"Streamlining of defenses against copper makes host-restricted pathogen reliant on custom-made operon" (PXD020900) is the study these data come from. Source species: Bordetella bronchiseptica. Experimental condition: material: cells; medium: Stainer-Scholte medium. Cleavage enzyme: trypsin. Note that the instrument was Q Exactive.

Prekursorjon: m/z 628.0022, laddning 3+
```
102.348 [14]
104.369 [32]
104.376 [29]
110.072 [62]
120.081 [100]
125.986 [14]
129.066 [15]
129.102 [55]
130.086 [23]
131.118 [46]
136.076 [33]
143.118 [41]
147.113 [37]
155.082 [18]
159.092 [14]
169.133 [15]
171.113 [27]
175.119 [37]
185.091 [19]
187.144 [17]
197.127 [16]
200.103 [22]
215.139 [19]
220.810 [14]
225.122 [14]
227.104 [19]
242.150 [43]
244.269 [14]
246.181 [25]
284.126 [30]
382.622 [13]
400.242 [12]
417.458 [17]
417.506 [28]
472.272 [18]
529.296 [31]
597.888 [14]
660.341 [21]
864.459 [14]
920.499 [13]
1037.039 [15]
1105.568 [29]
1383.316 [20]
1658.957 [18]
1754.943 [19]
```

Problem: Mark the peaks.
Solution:
- 147.113: y1+ +K
- 246.181: y2+ +V
- 472.272: y4+ +PE
- 529.296: y5+ +G
- 660.341: y6+ +M
- 920.499: y8+ +FI
- 1105.568: y10+ +GQ
- 242.150: b2+ +IQ
- 129.102: y1-H2O+
- 130.086: y1-NH3+
- 225.122: b2-NH3+
- 284.126: internal-GPE
- 110.072: H immonium
- 120.081: F immonium

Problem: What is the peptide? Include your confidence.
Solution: IQAVLDHGQFIMGPEVK (confident, 99%)

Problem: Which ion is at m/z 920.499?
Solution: The identity of the m/z 920.499 peak is y8+: the last 8 residues (FIMGPEVK), charge 1+.

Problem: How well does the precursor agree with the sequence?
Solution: m/z calculated: 628.0012. Resulting error: +1.5 ppm.

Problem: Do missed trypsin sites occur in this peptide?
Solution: No missed cleavages.